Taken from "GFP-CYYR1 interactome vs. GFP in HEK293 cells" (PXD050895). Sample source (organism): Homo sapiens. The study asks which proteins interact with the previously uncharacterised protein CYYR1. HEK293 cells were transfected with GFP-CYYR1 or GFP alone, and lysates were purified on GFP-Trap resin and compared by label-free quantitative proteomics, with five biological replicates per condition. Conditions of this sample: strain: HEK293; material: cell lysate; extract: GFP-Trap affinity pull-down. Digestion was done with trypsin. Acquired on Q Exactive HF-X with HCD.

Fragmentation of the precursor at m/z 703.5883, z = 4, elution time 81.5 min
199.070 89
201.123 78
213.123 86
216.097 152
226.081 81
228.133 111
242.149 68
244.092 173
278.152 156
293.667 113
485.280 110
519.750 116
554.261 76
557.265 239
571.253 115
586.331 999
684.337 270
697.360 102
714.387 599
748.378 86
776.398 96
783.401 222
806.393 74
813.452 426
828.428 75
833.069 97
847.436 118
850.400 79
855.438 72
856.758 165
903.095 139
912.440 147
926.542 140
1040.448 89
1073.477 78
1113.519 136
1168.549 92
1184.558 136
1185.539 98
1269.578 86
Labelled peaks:
  244.092 b2
  856.758 y22³⁺
  278.152 y2
  216.097 a2
  833.069 y21³⁺
  1168.549 y9
  1040.448 y8
  748.378 y12²⁺
  1269.578 y10
  226.081 b2-H2O
  554.261 y4
  855.438 y14²⁺
Match: NEANGRETTEVDLLTKELEDFEMK
Chance of being right: 90%
Modified residues: none; Chemical formula: C118H191N31O46S; Calculated monoisotopic mass: 2810.3280 Da; Error: -1.4 ppm; Explained intensity: 21%; Backbone bonds with an ion: 9 of 23; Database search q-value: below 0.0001; Precursor neutral mass: 2810.324 Da; Stretches of unproven order: N1-E2, N4-E10, V11-D12, E17-D20, F21-E22, M23-K24